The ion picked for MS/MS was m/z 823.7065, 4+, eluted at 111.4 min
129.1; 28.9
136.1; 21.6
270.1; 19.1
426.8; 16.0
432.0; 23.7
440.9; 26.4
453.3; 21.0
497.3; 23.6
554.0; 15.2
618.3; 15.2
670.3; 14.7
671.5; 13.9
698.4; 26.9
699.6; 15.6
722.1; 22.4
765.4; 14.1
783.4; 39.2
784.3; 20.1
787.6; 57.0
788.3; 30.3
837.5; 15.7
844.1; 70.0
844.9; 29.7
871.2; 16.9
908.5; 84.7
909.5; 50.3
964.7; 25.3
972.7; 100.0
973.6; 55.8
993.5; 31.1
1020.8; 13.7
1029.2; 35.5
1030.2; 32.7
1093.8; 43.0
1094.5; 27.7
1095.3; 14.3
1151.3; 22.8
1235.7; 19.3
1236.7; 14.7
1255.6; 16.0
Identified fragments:
| m/z | ion |
|---|---|
| 972.7 | y17^2 |
| 908.5 | y16^2 |
| 844.1 | y15^2 |
| 787.6 | y14^2 |
| 1093.8 | y19^2 |
| 783.4 | b7 |
| 1029.2 | y18^2 |
| 993.5 | b9 |
| 698.4 | y6 |
| 440.9 | b8^2 |
| 497.3 | b9^2 |
| 722.1 | y13^2 |
| 784.3 | b7 isotope |
| 1235.7 | b11 |
| 1255.6 | y22^2 |
| 837.5 | y22^3 |
| 554.0 | b10^2 |
| 618.3 | b11^2 |
| 670.3 | b6 |
| 1236.7 | b11 isotope |
| 765.4 | b7-H2O |
Peptide: TLRDPSLPLLELQEIMTSVSTRIPPTVER
How sure: 0.90
Could also be: nothing close
Mods: none
Molecular formula: C144H247N39O46S
Monoisotopic mass: 3290.7908 Da
Mass error: +1.8 ppm
Matched intensity: 60%
Cleavages seen: 12 of 28
Protein: acetyl-CoA carboxylase (LOC108715603, A0A1L8HZX3)
Location: 991-1019
Protein's organism: Xenopus laevis
Measured neutral mass: 3290.797 Da

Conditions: The sample was taken from Xenopus laevis. Conditions of this sample: material: egg extract; extract: biotinylated H3.3 N-terminal tail peptide pull-down, streptavidin beads. Digestion: trypsin. Recorded with HCD fragmentation (instrument: Orbitrap Fusion). Fragments were measured at unit resolution, so match them within 0.5 m/z.